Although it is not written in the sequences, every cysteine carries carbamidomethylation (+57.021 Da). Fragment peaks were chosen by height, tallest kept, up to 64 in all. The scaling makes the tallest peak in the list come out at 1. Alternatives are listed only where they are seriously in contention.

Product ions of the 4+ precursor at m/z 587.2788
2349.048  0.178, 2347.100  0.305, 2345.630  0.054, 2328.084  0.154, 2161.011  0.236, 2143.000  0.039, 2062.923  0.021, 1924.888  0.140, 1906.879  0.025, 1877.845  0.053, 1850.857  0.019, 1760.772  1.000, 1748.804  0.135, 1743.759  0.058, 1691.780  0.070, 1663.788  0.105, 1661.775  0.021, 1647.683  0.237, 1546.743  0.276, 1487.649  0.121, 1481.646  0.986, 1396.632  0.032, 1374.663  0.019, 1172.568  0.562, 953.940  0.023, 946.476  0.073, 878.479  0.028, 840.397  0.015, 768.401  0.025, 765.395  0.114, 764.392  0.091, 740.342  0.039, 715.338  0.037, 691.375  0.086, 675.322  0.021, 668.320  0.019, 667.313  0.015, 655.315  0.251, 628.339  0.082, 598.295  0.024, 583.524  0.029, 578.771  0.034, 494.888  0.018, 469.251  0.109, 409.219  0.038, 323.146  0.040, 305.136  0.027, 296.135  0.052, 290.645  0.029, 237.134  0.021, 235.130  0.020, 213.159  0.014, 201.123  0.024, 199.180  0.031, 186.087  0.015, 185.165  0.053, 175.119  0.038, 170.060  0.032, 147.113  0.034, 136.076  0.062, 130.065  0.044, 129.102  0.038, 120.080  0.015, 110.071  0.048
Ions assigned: none
Sequences that fit: no peptide assigned

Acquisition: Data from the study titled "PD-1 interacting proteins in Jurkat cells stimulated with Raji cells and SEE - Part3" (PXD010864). Origin (species): Homo sapiens. Conditions of this sample: strain: Jurkat T cells with Raji B cells; material: cell lysate; extract: Strep-Tactin affinity purification of PD-1 complexes. Digest: trypsin. For these measurements the instrument was Orbitrap Fusion Lumos. Fragment m/z values are singly charged equivalents where a charge could be assigned, and as recorded otherwise.